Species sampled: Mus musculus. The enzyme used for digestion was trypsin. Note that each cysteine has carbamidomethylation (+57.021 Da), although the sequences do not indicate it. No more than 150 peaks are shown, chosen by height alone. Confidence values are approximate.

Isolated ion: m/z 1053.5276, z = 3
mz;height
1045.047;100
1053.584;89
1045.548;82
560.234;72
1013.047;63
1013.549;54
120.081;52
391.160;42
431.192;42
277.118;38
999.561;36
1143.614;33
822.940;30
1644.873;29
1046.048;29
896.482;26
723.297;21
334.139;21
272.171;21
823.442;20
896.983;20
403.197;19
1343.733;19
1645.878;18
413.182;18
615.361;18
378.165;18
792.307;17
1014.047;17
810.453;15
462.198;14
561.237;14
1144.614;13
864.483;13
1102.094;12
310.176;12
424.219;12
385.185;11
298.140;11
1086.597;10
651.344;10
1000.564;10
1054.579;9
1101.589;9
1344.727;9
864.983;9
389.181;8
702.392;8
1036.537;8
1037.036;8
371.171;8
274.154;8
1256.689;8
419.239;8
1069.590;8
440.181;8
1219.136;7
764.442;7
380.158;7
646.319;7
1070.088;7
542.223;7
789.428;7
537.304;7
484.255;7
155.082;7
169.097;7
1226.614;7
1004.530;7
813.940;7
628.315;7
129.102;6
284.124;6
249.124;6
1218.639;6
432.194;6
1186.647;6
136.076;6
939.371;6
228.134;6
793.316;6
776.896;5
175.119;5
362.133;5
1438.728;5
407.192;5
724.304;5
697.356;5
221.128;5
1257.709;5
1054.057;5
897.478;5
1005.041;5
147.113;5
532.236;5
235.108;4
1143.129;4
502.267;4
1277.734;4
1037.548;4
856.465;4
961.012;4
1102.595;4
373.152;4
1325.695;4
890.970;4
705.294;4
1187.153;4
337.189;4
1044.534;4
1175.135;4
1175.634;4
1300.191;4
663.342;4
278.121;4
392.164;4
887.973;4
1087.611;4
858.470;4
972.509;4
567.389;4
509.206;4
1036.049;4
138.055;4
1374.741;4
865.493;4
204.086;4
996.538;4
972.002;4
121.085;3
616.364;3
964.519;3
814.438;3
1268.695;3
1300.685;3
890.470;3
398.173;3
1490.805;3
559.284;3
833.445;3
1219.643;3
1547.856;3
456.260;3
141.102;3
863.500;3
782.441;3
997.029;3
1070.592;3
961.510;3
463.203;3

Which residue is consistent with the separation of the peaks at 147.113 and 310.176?
Gap 163.063: tyrosine (Y), residue mass 163.063.

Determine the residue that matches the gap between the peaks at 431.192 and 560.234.
The match is glutamate (E): gap 129.042, residue mass 129.043.

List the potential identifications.
  [Gln->pyro-Glu]-QATFEYSFIPAEPM[Oxidation]GGRPFGLVINLNYK, probability 99%

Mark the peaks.
120.081 [immonium F], 121.085 [immonium F isotope], 129.102 [y1-H2O], 136.076 [immonium Y], 141.102 [internal PA-CO], 147.113 [y1], 155.082 [a2], 169.097 [internal PA], 221.128 [internal TF-CO], 228.134 [internal IN], 235.108 [internal SF], 249.124 [internal TF], 277.118 [internal FE], 278.121 [internal FE isotope], 284.124 [b3], 298.140 [internal PAE], 310.176 [y2], 378.165 [internal TFE], 380.158 [internal YSF-H2O], 398.173 [internal YSF], 403.197 [a4], 407.192 [y3-NH3], 413.182 [b4-H2O], 424.219 [y3], 431.192 [b4], 432.194 [b4 isotope], 440.181 [internal FEY], 537.304 [y4], 542.223 [b5-H2O], 560.234 [b5], 561.237 [b5 isotope], 651.344 [y5], 705.294 [b6-H2O], 723.297 [b6], 724.304 [b6 isotope], 863.500 [y7], 864.483 [y16-CH4SO++], 864.983 [y16-CH4SO++ isotope], 887.973 [y16-NH3++], 896.482 [y16++], 896.983 [y16++ isotope], 897.478 [y16++ 2nd isotope], 961.012 [y17++], 961.510 [y17++ isotope], 1013.047 [y19-CH4SO++], 1013.549 [y19-CH4SO++ isotope], 1014.047 [y19-CH4SO++ 2nd isotope], 1036.049 [y19-H2O++], 1036.537 [y19-NH3++], 1037.036 [y19-NH3++ isotope], 1045.047 [y19++], 1045.548 [y19++ isotope], 1046.048 [y19++ 2nd isotope], 1069.590 [y20-CH4SO++], 1070.088 [y20-CH4SO++ isotope], 1070.592 [y20-CH4SO++ 2nd isotope], 1101.589 [y20++], 1102.094 [y20++ isotope], 1102.595 [y20++ 2nd isotope], 1143.129 [y21-CH4SO++], 1175.135 [y21++], 1175.634 [y21++ isotope], 1186.647 [y22-CH4SO++], 1187.153 [y22-CH4SO++ isotope], 1218.639 [y22++], 1219.136 [y22++ isotope], 1219.643 [y22++ 2nd isotope], 1277.734 [y11], 1300.191 [y23++], 1300.685 [y23++ isotope], 1547.856 [y14]

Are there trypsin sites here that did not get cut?
Missed cleavages: none.

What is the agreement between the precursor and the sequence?
The calculated value is m/z 1053.5267, and the resulting error is +0.8 ppm.

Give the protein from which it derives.
Translocon-associated protein subunit alpha (Ssr1, Q9CY50), residues 151 to 178.

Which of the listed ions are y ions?
y1, y2, y3, y4, y5, y7, y11, y14, y16, y17, y19, y20, y21, y22 and y23.